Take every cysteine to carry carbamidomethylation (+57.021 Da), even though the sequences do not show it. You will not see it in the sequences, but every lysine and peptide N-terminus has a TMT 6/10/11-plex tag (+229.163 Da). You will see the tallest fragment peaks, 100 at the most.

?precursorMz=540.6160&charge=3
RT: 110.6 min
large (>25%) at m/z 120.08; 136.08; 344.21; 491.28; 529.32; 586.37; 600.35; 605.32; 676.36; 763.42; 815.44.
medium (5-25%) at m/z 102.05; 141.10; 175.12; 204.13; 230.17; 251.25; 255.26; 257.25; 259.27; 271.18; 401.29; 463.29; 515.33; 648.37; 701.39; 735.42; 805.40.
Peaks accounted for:
175.12,y1 +R
401.29,y3 +IL
515.33,y4 +N
586.37,y5 +A
701.39,y6 +D
815.44,y7 +N
344.21,b1 +N
491.28,b2 +F
605.32,b3 +N
676.36,b4 +A
805.40,b5 +E
271.18,y2-NH3
463.29,a2
648.37,a4
102.05,immonium E
120.08,immonium F
230.17,tag ion
Plausible peptides:
- NFNAENDANILR: very strong
Modifications: only the fixed ones | Chemical formula: C66[13C]4H111N20[15N]O23 | Mass error: -0.3 ppm | Backbone bonds with an ion: 10 of 11 | Protein's organism: Mytilus galloprovincialis | Precursor neutral mass: 1618.826 Da

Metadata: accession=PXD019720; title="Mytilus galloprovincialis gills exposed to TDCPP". The sample originates from Mytilus galloprovincialis. Sample conditions: run type: fraction series; material: gills; mixed conditions: control, solvent control (acetone) and TDCPP 10 µg/L at 7 and 28 days; extract: high pH reversed-phase peptide fraction; fraction: fraction 3. enzyme=trypsin. The instrument in this experiment was LTQ Orbitrap Elite.